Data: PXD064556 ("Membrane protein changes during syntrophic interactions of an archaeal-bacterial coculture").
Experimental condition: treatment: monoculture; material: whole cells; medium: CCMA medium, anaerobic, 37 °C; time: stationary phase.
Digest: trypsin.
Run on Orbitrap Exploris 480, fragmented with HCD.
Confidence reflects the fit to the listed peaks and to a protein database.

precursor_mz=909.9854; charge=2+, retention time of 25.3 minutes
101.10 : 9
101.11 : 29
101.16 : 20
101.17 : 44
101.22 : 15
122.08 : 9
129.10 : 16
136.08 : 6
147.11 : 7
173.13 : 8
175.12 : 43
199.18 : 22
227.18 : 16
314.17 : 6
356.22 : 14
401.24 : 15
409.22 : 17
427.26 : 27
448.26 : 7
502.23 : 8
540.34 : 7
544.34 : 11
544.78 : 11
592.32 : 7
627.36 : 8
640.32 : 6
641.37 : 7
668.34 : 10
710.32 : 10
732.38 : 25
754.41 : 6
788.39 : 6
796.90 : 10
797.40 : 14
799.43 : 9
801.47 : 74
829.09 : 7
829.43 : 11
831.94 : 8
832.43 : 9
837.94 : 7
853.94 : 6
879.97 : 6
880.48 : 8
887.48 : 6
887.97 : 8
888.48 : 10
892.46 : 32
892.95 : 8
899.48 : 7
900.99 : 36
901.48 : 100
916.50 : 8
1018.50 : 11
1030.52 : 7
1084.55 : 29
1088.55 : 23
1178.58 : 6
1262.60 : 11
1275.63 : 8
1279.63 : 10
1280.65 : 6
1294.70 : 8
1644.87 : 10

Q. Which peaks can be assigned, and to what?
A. 175.12 = y1, 544.34 = y4, 801.47 = y6, 916.50 = y7, 1178.58 = y9, 1279.63 = y10, 640.32 = y10++, 732.38 = y12++, 796.90 = y13++, 227.18 = b2, 356.22 = b3, 427.26 = b4, 540.34 = b5, 1018.50 = b9, 1275.63 = b11, 899.48 = y7-NH3, 1030.52 = y8-NH3, 1262.60 = y10-NH3, 788.39 = y13-NH3++, 754.41 = b7-H2O, 199.18 = a2, 900.99 = precursor-H2O++, 901.48 = precursor-NH3++, 314.17 = internal-IEA, 797.40 = y13++ M+1

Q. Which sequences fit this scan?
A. IIEALTMMDKENVRR
Confidence in the match: 0.99